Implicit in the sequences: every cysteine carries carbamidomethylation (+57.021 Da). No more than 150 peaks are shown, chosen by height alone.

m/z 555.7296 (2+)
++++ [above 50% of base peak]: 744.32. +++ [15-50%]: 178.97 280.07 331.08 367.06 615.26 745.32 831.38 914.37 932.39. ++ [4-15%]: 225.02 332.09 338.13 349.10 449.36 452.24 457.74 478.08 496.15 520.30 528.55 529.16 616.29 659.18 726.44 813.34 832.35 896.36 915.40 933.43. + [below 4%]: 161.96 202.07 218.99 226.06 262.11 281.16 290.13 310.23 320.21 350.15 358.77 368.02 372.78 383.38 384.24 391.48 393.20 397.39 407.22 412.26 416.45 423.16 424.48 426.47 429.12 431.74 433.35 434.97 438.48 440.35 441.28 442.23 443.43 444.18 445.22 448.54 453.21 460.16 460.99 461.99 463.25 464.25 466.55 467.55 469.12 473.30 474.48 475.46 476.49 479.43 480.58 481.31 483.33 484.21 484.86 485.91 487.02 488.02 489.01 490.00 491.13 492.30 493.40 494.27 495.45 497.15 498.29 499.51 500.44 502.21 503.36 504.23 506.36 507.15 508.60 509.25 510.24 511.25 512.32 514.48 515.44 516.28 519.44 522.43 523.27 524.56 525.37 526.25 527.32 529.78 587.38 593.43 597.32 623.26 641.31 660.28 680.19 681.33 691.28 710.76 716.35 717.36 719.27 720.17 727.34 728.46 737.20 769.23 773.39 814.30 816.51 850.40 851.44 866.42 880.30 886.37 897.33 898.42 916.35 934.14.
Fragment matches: y1+ +C at 178.97, y2+ +T at 280.07, y3+ +S at 367.06, y4+ +E at 496.15, y5+ +Y at 659.18, b2+ +SH at 225.02, b3+ +L at 338.13, b4+ +N at 452.24, b5+ +Y at 615.26, b6+ +E at 744.32, b7+ +S at 831.38, b8+ +T at 932.39, y3-H2O+ at 349.10, y4-H2O+ at 478.08, b7-H2O+ at 813.34, b8-H2O+ at 914.37, a6+ at 716.35, y3-H2O+ isotope at 350.15, y3+ isotope at 368.02, b4+ isotope at 453.21, y4+ isotope at 497.15, b5+ isotope at 616.29, y5+ isotope at 660.28, b6+ isotope at 745.32, b7+ isotope at 832.35, b8+ isotope at 933.43
Best hit: SHLNYESTC
Reliability: near certain
Close rivals: none
Modifications: only the fixed ones
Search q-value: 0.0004
From protein: Acyl carrier protein phosphodiesterase (acpD, Q600K2)
Taxon: Mesomycoplasma hyopneumoniae
Specificity: one end was not made by the enzyme
Order not fixed by the main ion series: S1-H2

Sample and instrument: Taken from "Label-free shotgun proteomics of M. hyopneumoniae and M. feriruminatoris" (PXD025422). Organisms in this study: Mesomycoplasma hyopneumoniae 232 and Mycoplasma feriruminatoris. Conditions of this sample: strain: 232; material: cells; medium: Hayflick medium without glucose with 0.5% sodium pyruvate; time: 48 h growth. Protein cleavage by trypsin. Setup: LTQ Orbitrap Velos, CID. Expect fragment mass errors of up to 0.5 m/z.